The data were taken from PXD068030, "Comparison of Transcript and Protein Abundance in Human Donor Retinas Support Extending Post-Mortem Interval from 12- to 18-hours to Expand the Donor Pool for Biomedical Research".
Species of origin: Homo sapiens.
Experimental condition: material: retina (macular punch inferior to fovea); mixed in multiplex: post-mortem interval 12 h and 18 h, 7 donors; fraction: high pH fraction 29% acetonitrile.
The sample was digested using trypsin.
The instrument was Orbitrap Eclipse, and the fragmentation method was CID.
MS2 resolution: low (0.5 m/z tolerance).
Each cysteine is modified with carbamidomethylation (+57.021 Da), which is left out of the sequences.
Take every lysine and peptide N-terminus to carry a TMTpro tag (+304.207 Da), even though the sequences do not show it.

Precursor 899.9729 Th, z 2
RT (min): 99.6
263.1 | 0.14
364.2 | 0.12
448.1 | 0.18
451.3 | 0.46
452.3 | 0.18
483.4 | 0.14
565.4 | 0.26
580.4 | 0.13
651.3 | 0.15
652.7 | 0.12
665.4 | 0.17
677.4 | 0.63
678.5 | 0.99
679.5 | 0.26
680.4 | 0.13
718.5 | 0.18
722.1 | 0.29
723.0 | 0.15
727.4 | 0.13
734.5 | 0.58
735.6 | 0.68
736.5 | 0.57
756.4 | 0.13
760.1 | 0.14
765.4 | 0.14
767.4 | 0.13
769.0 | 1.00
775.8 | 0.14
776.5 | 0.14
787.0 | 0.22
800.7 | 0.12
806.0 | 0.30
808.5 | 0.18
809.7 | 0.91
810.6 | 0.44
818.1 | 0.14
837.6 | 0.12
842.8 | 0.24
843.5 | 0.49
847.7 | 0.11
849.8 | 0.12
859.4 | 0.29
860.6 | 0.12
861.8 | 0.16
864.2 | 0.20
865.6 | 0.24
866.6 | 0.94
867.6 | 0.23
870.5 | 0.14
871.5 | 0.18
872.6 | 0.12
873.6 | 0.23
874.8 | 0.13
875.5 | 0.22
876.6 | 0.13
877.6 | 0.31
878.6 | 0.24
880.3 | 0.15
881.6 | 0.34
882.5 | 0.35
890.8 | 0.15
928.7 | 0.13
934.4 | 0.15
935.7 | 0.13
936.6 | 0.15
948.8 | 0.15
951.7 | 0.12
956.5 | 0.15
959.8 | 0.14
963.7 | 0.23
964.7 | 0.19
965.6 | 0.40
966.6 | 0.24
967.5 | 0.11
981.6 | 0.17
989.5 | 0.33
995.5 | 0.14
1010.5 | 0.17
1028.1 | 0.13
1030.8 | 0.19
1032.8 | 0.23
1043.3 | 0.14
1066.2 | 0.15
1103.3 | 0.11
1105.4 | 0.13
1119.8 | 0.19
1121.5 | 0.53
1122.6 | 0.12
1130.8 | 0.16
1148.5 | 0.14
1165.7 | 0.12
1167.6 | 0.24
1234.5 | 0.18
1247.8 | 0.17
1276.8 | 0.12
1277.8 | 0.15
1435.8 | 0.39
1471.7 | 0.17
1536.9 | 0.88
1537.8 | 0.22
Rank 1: FILPEGASQGMTPF, probability 0.99
Calculated monoisotopic mass: 1797.9296 Da | Mass error: +0.9 ppm | Explained intensity: 20% | Bonds covered: 8 of 13 | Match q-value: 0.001 | Taxon: Homo sapiens | Termini: one end was not made by the enzyme | Order not shown by the fragments: P4-A7, G10-M11, P13-F14
Fragment ions: [(263.1, "y2"), (364.2, "y3"), (452.3, "b1"), (565.4, "b2"), (678.5, "b3"), (679.5, "b3 13C"), (767.4, "y7"), (890.8, "p-H2O(2+)"), (1119.8, "b8"), (1121.5, "y11"), (1122.6, "y11 13C"), (1234.5, "y12"), (1247.8, "b9"), (1435.8, "b11"), (1536.9, "b12"), (1537.8, "b12 13C")]